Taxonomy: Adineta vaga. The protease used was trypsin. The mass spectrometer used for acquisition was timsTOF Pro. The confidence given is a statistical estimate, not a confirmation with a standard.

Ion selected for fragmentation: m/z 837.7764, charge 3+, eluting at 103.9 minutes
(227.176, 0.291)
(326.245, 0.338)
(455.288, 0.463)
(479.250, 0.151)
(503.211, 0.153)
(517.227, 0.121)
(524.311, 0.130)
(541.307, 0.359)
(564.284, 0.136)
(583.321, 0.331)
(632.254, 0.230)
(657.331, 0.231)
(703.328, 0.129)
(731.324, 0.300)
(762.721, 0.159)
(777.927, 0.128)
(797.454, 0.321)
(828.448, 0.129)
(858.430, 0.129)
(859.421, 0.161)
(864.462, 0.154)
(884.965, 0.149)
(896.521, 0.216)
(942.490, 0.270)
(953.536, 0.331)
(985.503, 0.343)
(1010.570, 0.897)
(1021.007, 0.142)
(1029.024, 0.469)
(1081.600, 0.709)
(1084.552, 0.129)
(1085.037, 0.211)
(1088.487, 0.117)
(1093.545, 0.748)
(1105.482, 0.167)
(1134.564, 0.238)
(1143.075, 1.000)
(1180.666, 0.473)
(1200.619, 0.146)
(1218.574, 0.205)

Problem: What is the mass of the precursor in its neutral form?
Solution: Neutral mass = 3 × (m/z − 1.00728) = 2510.307 Da.

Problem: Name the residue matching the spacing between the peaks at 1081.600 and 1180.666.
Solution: The residue matching the gap of 99.066 is valine (V), residue mass 99.068.

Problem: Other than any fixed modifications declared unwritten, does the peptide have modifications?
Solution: Yes. Modification(s): carbamidomethylation on C10.

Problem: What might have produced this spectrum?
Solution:
1) IIVESSNDVC[+57.0215]TIVAGGVTLHEAVK, probability 99%

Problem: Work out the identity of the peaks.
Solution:
* 1143.075 = y22++
* 1010.570 = y10
* 1093.545 = y21++
* 1081.600 = y11
* 1180.666 = y12
* 1029.024 = y20++
* 455.288 = b4
* 541.307 = y11++
* 985.503 = y19++
* 326.245 = b3
* 583.321 = y5
* 953.536 = y9
* 797.454 = y7
* 227.176 = b2
* 1134.564 = y22-NH3++
* 896.521 = y8
* 1085.037 = y21-NH3++
* 1218.574 = b11
* 884.965 = y17++
* 524.311 = b5-H2O
* 1084.552 = y21-H2O++
* 858.430 = b8
* 777.927 = y15++

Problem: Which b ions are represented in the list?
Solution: b2, b3, b4, b8 and b11.

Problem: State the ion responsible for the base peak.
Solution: m/z 1143.075 is due to y22++, that is, the last 22 residues (VESSNDVCTIVAGGVTLHEAVK), charge 2+.